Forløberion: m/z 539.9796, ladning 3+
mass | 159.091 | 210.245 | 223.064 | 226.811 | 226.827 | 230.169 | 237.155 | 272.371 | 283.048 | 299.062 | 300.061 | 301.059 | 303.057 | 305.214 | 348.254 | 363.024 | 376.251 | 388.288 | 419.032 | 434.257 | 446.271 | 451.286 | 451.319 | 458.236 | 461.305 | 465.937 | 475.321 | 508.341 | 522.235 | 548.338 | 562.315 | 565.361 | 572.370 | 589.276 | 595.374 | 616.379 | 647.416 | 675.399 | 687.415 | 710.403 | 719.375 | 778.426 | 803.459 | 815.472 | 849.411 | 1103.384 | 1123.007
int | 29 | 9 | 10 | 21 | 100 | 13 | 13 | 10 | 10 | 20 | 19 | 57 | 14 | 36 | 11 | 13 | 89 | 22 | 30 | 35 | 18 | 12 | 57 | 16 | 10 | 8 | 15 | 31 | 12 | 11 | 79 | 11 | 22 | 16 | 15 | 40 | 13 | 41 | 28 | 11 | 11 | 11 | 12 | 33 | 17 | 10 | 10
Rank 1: (tmtpro)-EQLQQAGLALSR (very high)
PTMs: a TMTpro tag on the N-terminus
Calculated monoisotopic mass: 1616.9171 Da
Precursor mass error: -0.1 ppm
Backbone bonds with an ion: 7 of 11
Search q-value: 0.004
Observed mass: 1616.917 Da
Order not shown by the fragments: G7-L8, A9-R12
Peak identities: whole tag 305.214, b1 434.257, y4 446.271, b2 562.315, y6 616.379, b3 675.399, y7 687.415, b4 803.459, y8 815.472

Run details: Enzymatic digestion was performed using trypsin. The data come from Orbitrap Fusion Lumos.